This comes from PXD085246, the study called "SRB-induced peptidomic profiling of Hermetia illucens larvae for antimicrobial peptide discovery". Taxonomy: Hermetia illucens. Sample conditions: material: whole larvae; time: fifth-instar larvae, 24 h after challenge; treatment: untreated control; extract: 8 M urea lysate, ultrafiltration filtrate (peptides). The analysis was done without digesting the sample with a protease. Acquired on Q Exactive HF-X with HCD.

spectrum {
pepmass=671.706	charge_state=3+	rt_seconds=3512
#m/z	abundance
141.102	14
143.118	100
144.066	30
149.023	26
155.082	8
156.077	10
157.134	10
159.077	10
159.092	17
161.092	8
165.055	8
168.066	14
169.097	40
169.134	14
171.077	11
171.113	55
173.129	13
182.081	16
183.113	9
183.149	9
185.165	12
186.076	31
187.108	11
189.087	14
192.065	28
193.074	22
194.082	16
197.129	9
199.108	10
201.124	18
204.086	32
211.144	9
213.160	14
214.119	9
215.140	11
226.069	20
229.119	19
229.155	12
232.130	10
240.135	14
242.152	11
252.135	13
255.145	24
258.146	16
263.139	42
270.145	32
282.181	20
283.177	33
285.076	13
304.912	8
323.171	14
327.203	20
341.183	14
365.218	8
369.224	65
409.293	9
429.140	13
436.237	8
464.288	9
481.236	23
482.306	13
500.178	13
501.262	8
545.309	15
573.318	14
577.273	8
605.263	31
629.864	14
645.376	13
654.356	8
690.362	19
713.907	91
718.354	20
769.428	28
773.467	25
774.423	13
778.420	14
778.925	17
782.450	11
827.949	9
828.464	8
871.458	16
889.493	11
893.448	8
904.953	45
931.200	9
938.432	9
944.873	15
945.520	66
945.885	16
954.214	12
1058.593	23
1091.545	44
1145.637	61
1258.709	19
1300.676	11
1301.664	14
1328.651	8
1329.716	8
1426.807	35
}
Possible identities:
#1 AVSTVEPAISIGDKYLPPR, high
Intensity explained: 39%
Backbone bonds with an ion: 14 of 18
What each peak is: 143.118 -> a2, 171.113 -> b2, 240.135 -> b3-H2O, 255.145 -> y2-NH3, 258.146 -> b3, 282.181 -> internal-PAI, 341.183 -> b4-H2O, 369.224 -> y3, 436.237 -> y7-NH3++, 482.306 -> y4, 573.318 -> y10++, 629.864 -> y11++, 645.376 -> y5, 713.907 -> y13++, 769.428 -> y14-H2O++, 773.467 -> y6, 778.420 -> y14++, 778.925 -> y14++ 13C, 827.949 -> y15++, 871.458 -> b17++, 945.520 -> y8, 1058.593 -> y9, 1145.637 -> y10, 1258.709 -> y11, 1426.807 -> y13